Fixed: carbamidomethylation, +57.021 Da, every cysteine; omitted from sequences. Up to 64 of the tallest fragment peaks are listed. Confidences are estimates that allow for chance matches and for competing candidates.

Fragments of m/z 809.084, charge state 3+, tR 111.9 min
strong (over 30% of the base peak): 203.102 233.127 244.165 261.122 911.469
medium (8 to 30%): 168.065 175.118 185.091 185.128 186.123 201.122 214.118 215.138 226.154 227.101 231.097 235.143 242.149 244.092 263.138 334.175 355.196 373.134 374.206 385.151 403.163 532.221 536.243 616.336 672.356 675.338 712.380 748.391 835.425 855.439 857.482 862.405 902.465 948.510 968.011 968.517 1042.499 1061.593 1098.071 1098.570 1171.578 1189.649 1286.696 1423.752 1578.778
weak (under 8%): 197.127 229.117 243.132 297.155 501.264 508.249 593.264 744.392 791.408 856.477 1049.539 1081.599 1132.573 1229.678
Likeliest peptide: TEPYIPETAHGPYIQIIEEPK
Estimated confidence: probable
Runners-up: none in contention
Elemental formula: C112H169N25O35; Monoisotopic mass: 2424.2213 Da; Intensity explained: 37%; Bond coverage: 9 of 20; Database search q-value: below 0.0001; Protein: Nuclear factor of kappa light polypeptide gene enhancer in B-cells 2 (p49/p100) (nfkb2, A0A671Y4H0); Species: Sparus aurata; Neutral mass: 2424.230 Da; Order taken from the database: T1-E2, P6-A9, P12-I14, Q15-E19, P20-K21
Fragment assignments: [(203.102, "a2"), (226.154, "y2-H2O"), (231.097, "b2"), (244.165, "y2"), (355.196, "y3-H2O"), (374.206, "int(PYI)"), (536.243, "int(PETAH)"), (593.264, "int(PETAHG)"), (712.380, "y12^2"), (856.477, "y7"), (902.465, "y16-H2O^2"), (911.469, "y16^2"), (968.011, "y17^2"), (968.517, "y17^2 iso1"), (1049.539, "y18^2"), (1098.071, "y19^2"), (1229.678, "y10"), (1286.696, "y11"), (1423.752, "y12")]

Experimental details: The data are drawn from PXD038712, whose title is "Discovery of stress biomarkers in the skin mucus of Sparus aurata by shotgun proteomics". Sample: Sparus aurata. Recorded for this sample: material: skin mucus; treatment: hypoxia. Cleaved with trypsin. Tandem mass spectra were obtained on Q Exactive.